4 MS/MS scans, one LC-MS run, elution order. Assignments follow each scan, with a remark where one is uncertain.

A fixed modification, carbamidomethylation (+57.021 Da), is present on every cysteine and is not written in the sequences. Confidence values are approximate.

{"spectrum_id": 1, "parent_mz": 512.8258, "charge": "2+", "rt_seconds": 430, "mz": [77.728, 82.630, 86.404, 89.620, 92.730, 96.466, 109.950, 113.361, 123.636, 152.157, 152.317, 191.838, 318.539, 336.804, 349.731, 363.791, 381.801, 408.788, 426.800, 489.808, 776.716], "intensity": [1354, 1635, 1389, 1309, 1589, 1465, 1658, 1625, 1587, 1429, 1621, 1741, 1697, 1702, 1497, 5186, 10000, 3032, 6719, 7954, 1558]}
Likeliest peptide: unassigned
Neutral mass: 1023.637 Da

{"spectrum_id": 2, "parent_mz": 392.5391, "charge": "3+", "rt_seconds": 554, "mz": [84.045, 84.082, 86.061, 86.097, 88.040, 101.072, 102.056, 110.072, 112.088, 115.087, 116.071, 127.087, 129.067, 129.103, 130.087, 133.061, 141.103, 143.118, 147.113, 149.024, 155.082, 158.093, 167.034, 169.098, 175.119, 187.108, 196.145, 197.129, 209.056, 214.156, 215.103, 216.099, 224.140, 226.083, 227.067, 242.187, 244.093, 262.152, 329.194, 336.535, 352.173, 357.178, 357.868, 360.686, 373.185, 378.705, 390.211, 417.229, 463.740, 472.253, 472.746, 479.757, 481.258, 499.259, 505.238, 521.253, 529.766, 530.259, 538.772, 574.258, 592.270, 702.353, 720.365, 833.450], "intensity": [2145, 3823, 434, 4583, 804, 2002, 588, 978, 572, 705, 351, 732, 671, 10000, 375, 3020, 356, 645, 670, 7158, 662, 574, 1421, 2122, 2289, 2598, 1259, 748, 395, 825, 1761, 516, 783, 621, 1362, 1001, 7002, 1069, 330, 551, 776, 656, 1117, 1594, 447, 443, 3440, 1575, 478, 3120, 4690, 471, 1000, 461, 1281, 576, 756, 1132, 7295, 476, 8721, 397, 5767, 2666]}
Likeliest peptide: VDQLKSDQSR - confident
Molecular formula: C47H82N16O19
Share of listed intensity explained: 65%
Neutral mass: 1174.595 Da
Ions assigned: Imm-Q-NH3 (84.045); Imm-K-NH3 (84.082); Imm-L/I (86.097); Imm-D (88.040); Imm-Q (101.072); Imm-R-NH3 (112.088); y1-NH3 (158.093); y1 (175.119); a2 (187.108); b2 (215.103); int QS (216.099); int LK (242.187); int DQ (244.093); y2 (262.152); y6-NH3 2+ (352.173); int DQL (357.178); y6 2+ (360.686); y3-NH3 (373.185); y3 (390.211); y7 2+ (417.229); y8-H2O 2+ (472.253); y8-NH3 2+ (472.746); y8 2+ (481.258); y4 (505.238); y9-H2O 2+ (529.766); y9-NH3 2+ (530.259); y9 2+ (538.772); y5-H2O (574.258); y5 (592.270); y6-H2O (702.353); y6 (720.365); y7 (833.450)

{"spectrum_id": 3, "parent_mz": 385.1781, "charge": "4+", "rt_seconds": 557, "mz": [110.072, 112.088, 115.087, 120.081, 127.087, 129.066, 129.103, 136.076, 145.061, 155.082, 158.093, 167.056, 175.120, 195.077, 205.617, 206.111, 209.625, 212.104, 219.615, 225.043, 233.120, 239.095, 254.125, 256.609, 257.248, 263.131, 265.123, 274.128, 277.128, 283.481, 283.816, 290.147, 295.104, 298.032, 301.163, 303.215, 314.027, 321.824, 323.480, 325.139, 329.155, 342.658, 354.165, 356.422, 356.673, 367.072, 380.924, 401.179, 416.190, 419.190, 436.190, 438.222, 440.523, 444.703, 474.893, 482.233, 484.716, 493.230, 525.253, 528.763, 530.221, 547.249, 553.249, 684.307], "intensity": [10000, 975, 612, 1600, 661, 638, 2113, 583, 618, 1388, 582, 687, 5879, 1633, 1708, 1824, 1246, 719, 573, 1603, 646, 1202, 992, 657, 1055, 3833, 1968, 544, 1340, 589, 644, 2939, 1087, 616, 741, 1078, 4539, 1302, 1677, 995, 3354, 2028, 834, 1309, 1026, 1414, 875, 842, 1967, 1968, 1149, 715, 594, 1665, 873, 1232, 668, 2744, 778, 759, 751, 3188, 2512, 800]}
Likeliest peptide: DGSRHPGFHQEDR - confident
Molecular formula: C63H92N24O22
Share of listed intensity explained: 60%
Neutral mass: 1536.683 Da
Ions assigned: Imm-H (110.072); Imm-R-NH3 (112.088); Imm-F (120.081); int PG-CO (127.087); a2 (145.061); int PG (155.082); y1-NH3 (158.093); y1 (175.120); y4-H2O 2+ (265.123); y4 2+ (274.128); b5 2+ (277.128); y2 (290.147); int GSR (301.163); y8 3+ (329.155); y5 2+ (342.658); b7 2+ (354.165); y12 4+ (356.422); y12 4+ 13C (356.673); parent-NH3 4+ (380.924); y3-H2O (401.179); b4 (416.190); y3 (419.190); y7-NH3 2+ (436.190); int GSRH (438.222); y7 2+ (444.703); y12 3+ (474.893); y8-NH3 2+ (484.716); y8 2+ (493.230); a5 (525.253); y4-NH3 (530.221); y4 (547.249); b5 (553.249); y5 (684.307)

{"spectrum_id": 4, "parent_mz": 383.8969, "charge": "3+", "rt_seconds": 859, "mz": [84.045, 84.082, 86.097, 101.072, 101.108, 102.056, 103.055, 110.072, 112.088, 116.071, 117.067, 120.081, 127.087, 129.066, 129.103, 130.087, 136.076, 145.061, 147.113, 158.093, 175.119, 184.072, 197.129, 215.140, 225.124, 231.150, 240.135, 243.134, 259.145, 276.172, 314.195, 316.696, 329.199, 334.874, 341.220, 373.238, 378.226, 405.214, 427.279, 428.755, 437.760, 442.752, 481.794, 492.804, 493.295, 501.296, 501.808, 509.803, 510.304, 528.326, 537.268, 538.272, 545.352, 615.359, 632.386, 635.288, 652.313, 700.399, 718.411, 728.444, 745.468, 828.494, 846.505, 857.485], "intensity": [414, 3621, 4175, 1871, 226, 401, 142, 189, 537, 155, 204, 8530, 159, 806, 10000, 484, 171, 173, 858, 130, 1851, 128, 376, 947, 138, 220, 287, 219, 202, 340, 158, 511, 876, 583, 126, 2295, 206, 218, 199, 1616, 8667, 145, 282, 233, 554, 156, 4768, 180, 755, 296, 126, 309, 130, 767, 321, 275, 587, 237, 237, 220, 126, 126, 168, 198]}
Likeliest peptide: FKELSTLRR - confident
Molecular formula: C51H88N16O14
Share of listed intensity explained: 68%
Neutral mass: 1148.669 Da
Ions assigned: Imm-E-H2O (84.045); Imm-K-NH3 (84.082); Imm-L/I (86.097); Imm-K (101.108); Imm-E (102.056); Imm-R-NH3 (112.088); Imm-F (120.081); y1-NH3 (158.093); y1 (175.119); int TL-H2O (197.129); int TL (215.140); int EL-H2O (225.124); int EL (243.134); b2-NH3 (259.145); b2 (276.172); y2-NH3 (314.195); y5 2+ (316.696); y8 3+ (334.874); y6 2+ (373.238); parent-NH3 3+ (378.226); b3 (405.214); y3-NH3 (427.279); y7-H2O 2+ (428.755); y7 2+ (437.760); y8-H2O 2+ (492.804); y8-NH3 2+ (493.295); y8 2+ (501.808); y4-NH3 (528.326); y4 (545.352); y5-NH3 (615.359); y5 (632.386); y6-NH3 (728.444); y6 (745.468); y7-NH3 (857.485)

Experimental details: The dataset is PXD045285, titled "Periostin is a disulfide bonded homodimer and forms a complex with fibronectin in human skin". The sample under study is from Homo sapiens. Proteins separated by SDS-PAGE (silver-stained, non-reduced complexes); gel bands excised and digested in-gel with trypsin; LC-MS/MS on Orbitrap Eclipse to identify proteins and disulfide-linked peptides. Conditions of this sample: material: skin; fraction: upper gel band. Proteins were proteolysed with trypsin. Instrument = Orbitrap Eclipse; fragmentation = HCD.